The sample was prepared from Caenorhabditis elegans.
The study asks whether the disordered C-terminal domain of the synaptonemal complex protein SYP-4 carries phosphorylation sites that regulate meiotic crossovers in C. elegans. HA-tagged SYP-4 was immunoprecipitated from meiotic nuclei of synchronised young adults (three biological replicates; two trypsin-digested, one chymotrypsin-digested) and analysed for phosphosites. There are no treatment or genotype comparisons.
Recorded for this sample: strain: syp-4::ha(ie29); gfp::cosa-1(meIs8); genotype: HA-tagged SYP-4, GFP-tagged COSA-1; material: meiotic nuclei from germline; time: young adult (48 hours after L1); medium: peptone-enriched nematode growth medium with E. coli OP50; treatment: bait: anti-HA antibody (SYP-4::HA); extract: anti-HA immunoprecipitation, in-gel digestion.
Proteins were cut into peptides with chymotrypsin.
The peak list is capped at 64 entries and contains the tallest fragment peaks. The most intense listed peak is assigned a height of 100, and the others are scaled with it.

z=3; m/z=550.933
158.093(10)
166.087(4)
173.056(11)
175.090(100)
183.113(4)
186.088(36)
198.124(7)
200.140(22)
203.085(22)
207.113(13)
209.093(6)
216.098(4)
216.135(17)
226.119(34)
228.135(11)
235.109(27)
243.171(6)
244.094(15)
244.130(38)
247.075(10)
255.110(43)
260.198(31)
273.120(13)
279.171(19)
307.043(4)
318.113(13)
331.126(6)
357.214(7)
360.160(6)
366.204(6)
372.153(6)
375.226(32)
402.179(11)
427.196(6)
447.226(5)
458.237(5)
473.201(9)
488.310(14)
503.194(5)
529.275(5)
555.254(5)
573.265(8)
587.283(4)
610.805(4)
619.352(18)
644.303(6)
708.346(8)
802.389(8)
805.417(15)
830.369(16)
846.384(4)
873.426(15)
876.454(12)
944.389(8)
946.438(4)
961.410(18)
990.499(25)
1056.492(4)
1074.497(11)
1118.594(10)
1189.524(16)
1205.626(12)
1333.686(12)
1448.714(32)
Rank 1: AMDGASKNAGEMIDKL
P(correct): 0.99
Lower-ranked matches: none
Modifications: none; Backbone bonds with an ion: 11 of 15; Protein: F-ATPase gamma subunit (CELE_Y69A2AR.18, Q95XJ0); Termini: one end was not made by the enzyme; Order not fixed by the main ion series: A1-M2, G4-A5, G10-E11, K15-L16
Matched peaks: 175.090 -> a2+, 203.085 -> b2+, 216.098 -> int. GAS, 243.171 -> y2-NH3+, 244.094 -> int. DGA, 260.198 -> y2+, 318.113 -> b3+, 331.126 -> int. DGAS, 357.214 -> y3-H2O+, 360.160 -> int. MID, 372.153 -> int. NAGE, 375.226 -> y3+, 488.310 -> y4+, 619.352 -> y5+, 805.417 -> y7+, 846.384 -> b9+, 876.454 -> y8+, 990.499 -> y9+, 1118.594 -> y10+, 1205.626 -> y11+, 1333.686 -> y13+, 1448.714 -> y14+